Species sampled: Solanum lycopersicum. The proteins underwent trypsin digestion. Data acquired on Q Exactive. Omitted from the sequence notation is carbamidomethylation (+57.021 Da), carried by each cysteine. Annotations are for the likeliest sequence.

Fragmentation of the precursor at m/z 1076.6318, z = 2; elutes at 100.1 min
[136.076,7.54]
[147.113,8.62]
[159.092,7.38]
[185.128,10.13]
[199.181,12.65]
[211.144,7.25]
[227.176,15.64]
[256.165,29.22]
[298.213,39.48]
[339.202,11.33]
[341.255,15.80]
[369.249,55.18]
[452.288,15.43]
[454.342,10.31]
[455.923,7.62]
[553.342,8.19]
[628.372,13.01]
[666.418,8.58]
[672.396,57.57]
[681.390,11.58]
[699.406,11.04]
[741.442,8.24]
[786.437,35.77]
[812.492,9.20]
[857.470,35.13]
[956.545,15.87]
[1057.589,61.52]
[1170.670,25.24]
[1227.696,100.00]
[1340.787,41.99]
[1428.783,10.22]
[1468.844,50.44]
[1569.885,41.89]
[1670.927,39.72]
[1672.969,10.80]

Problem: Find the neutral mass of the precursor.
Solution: With 1.00728 as the proton mass, (m/z − 1.00728) × 2 = 2151.249 Da.

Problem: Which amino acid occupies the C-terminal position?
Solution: The residue is lysine (K).

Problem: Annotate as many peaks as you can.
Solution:
147.113 y1 +K
672.396 y6
786.437 y7 +N
857.470 y8 +A
956.545 y9 +V
1057.589 y10 +T
1170.670 y11 +I
1227.696 y12 +G
1340.787 y13 +L
1468.844 y15 +GA
1569.885 y16 +T
1670.927 y17 +T
227.176 b2 +IL
298.213 b3 +A
369.249 b4 +A
741.442 b8
812.492 b9 +A
341.255 y3-H2O
666.418 b7-H2O
199.181 a2
185.128 int(LA)
256.165 int(LAA)

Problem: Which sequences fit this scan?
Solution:
1) ILAALTTGALGITVANPTDLVK (99%)

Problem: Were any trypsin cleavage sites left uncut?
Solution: No missed sites.

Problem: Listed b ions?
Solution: b2, b3, b4, b8 and b9.